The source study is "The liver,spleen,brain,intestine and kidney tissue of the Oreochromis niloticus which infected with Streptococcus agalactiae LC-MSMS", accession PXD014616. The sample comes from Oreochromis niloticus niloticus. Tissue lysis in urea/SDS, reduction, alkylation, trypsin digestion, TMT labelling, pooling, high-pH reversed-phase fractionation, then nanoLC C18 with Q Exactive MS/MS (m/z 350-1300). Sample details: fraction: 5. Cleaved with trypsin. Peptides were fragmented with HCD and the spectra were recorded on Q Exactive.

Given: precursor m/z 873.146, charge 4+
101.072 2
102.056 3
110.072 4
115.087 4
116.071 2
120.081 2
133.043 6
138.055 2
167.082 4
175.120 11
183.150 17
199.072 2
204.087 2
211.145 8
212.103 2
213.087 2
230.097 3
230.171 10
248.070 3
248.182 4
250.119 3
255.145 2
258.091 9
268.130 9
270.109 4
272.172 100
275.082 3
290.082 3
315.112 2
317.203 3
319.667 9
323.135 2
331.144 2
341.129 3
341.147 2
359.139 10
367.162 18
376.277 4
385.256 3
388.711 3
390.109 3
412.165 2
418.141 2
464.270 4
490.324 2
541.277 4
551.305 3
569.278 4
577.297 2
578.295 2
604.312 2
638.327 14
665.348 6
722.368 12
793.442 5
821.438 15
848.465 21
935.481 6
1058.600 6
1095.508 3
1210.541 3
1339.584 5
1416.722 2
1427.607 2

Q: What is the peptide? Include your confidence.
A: (+229.16)-SFSNGVNC(+57.02)DESC(+57.02)EQTEPC(+57.02)TPIPLPPGDPR
Chance of being right: 99%
Other possibilities: none in contention

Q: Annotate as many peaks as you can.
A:
immonium Q	101.072
immonium E	102.056
immonium F	120.081
immonium C(cam)	133.043
y1	175.120
internal PI-CO	183.150
internal PI	211.145
internal DP	213.087
internal PC(+57.02)-CO	230.097
whole tag	230.171
internal SC(+57.02)	248.070
y2-NH3	255.145
internal PC(+57.02)	258.091
internal PGD	270.109
y2	272.172
internal NC(+57.02)	275.082
internal C(+57.02)E	290.082
b1	317.203
y6^2	319.667
internal PC(+57.02)T-H2O	341.129
internal PC(+57.02)T	359.139
internal PPGD	367.162
internal NC(+57.02)D	390.109
internal C(+57.02)EQ	418.141
b2	464.270
y5	541.277
b3	551.305
internal PC(+57.02)TPI	569.278
internal PLPPGD	577.297
y6	638.327
b4	665.348
b5	722.368
a6	793.442
b6	821.438
y8	848.465
b7	935.481
y10	1058.600
b8	1095.508
b9	1210.541
b10	1339.584
y13	1416.722

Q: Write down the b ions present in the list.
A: b1, b2, b3, b4, b5, b6, b7, b8, b9 and b10.

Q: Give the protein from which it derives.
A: Myeloid-specific peroxidase (mpx, I3J6I9), residues 250 to 278.

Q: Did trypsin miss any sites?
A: Missed sites: 0.

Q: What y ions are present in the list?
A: y1, y2, y5, y6, y8, y10 and y13.